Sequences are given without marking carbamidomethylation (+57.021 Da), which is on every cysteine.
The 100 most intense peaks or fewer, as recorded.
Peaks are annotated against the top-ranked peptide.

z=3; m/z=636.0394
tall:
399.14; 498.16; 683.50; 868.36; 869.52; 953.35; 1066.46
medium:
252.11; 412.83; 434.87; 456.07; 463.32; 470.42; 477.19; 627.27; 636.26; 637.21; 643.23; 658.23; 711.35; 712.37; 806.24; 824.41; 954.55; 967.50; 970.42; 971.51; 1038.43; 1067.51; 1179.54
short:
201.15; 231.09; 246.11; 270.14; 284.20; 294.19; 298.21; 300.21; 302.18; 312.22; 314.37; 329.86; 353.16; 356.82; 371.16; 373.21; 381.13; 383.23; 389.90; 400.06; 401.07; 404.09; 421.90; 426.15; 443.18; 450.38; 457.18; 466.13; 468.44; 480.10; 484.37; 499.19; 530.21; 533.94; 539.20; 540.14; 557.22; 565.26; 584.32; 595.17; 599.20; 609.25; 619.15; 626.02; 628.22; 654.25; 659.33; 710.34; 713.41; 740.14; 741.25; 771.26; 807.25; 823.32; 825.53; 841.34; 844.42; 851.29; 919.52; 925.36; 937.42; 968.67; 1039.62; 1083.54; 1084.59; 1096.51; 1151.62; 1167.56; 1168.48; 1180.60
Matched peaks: 246.11 (y2), 557.22 (y5), 1083.54 (y10), 683.50 (y13++), 426.15 (b4), 627.27 (b6), 477.19 (b9++), 711.35 (y7-NH3), 824.41 (y8-NH3), 712.37 (y7-NH3 isotope), 825.53 (y8-NH3 isotope)
Candidate sequences: {"VRVANSIT(-18.01)ELIGNTPIVK": 0.70, "VRVANSITELIGNT(-18.01)PIVK": 0.10, "other": 0.20}
Too few site-determining ions to place the modification firmly.
Precursor neutral mass: 1905.096 Da

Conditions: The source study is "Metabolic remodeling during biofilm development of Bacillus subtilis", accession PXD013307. Sampled organism(s): Bacillus subtilis subsp. subtilis NCIB 3610 = ATCC 6051 = DSM 10. The sample: strain: NCIB 3610; material: pellicle biofilm cells; time: 28 h. Digestion of the proteins employed trypsin. Dissociation method: HCD. Fragment tolerance: 0.5 m/z.